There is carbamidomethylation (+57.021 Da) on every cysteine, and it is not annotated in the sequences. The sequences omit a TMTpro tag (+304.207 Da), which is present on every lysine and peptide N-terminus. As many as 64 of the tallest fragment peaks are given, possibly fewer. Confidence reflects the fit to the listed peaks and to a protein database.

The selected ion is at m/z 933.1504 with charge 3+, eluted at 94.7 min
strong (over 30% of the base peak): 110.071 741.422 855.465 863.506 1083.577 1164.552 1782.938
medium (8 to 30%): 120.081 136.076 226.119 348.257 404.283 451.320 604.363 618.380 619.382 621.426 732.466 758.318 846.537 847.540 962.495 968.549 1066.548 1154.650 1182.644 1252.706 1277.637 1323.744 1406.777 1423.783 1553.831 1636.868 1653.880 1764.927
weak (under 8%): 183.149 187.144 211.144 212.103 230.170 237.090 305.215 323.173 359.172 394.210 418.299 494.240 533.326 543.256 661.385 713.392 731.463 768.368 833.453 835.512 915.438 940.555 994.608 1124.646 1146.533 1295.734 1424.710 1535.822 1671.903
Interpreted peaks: 120.081: imm F, 136.076: imm Y, 305.215: cleaved tag, 451.320: y1, 533.326: b2, 621.426: y3, 661.385: b3, 732.466: y4-NH3, 846.537: y5, 1146.533: b8-NH3
Best candidate: EVQGNESDLFMSYFPQGLK (fairly confident, 90%)
Theoretical neutral mass: 2796.4290 Da; Matched intensity: 16%; Backbone bonds with an ion: 5 of 18; Observed mass: 2796.429 Da

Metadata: The sample was sourced from Rattus norvegicus. Sample details: material: hippocampus; time: aged (70 weeks old at start); tmt mix: ethanol gavage and water gavage rats; fraction: 4. The proteins had been digested by trypsin. MS instrument: Q Exactive HF.